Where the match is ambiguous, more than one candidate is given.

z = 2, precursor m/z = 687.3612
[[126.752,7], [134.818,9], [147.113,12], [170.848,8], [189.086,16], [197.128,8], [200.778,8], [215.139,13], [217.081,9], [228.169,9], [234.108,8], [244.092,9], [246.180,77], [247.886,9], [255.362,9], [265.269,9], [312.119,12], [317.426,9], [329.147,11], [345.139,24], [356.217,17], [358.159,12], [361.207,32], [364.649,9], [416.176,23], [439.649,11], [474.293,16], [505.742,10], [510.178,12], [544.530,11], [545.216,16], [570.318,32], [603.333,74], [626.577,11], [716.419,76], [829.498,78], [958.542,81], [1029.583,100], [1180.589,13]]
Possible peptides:
* TDQAELIEIDVK 0.99
Modifications: none | Chemical formula: C59H100N14O23 | Calculated mass: 1372.7086 Da | Error: -0.5 ppm | Backbone bonds with an ion: 10 of 11 | Measured neutral mass: 1372.708 Da
Assigned peaks:
[[126.752,7] [n/a], [134.818,9] [n/a], [147.113,12] [y1], [170.848,8] [n/a], [189.086,16] [a2], [197.128,8] [n/a], [200.778,8] [n/a], [215.139,13] [n/a], [217.081,9] [b2], [228.169,9] [y2-H2O], [234.108,8] [n/a], [244.092,9] [DQ internal], [246.180,77] [y2], [247.886,9] [n/a], [255.362,9] [n/a], [265.269,9] [n/a], [312.119,12] [n/a], [317.426,9] [n/a], [329.147,11] [QAE internal], [345.139,24] [b3], [356.217,17] [ELI internal], [358.159,12] [EID internal], [361.207,32] [y3], [364.649,9] [n/a], [416.176,23] [b4], [439.649,11] [n/a], [474.293,16] [y4], [505.742,10] [n/a], [510.178,12] [n/a], [544.530,11] [n/a], [545.216,16] [b5], [570.318,32] [y10-H2O++], [603.333,74] [y5], [626.577,11] [n/a], [716.419,76] [y6], [829.498,78] [y7], [958.542,81] [y8], [1029.583,100] [y9], [1180.589,13] [n/a]]

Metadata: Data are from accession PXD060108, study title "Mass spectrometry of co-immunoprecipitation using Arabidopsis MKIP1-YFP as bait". The sample material stems from Arabidopsis thaliana. Co-immunoprecipitation with anti-YFP beads coupled to shotgun proteomics was used to identify proteins bound to the plastid protein MKIP1 in Arabidopsis lines expressing MKIP1-YFP, with untransformed wild-type (Col-0) plants as controls. Three independent experiments with multiple replicate plants were analysed separately. The proteins underwent trypsin digestion. Acquisition was done on Q Exactive. Multiply charged fragments may be listed at their singly charged m/z, since the data were charge-deconvoluted.